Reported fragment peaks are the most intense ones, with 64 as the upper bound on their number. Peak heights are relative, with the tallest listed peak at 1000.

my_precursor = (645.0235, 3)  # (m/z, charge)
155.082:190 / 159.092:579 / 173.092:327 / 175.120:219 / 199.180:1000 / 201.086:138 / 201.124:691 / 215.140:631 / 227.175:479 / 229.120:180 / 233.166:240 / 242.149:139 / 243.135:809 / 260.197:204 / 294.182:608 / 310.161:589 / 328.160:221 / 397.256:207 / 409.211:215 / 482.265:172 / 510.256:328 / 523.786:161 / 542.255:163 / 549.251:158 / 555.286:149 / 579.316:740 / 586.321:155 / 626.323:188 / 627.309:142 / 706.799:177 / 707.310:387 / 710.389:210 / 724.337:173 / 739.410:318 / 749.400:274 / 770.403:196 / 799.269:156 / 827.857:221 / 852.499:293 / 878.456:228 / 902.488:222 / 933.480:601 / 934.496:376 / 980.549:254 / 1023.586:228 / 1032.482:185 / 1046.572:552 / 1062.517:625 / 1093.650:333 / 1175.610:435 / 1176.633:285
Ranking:
- VEGNINNVIQILNDHLK | very strong, 99%
Molecular formula: C84H141N25O27
Share of listed intensity explained: 22%
Backbone bonds with an ion: 9 of 16
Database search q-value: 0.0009
Precursor neutral mass: 1932.049 Da
Residues the ladder does not order: V1-E2, G3-N6, N7-V8, N13-D14, L16-K17
Peak assignments: a2 (201.124); y9 (1093.650); y6 (739.410); y7 (852.499); b11-18 (1176.633); y8 (980.549); int. NNV (328.160); y3 (397.256); y2 (260.197); y5 (626.323); b2 (229.120); b7-17 (724.337); y8-17(2+) (482.265); b6 (627.309)

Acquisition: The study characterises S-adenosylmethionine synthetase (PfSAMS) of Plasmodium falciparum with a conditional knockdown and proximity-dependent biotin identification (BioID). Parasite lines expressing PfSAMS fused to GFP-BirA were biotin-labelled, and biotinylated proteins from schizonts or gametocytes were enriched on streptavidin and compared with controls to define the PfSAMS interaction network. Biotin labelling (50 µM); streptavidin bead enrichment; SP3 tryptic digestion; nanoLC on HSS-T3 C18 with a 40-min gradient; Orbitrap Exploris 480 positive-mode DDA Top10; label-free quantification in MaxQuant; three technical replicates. Conditions of this sample: organism: Plasmodium falciparum; strain: NF54; extract: streptavidin pull-down of biotinylated proteins; method: nanoLC-MS/MS Orbitrap Exploris 480 DDA positive mode. The protease used was trypsin. Fragmentation by HCD.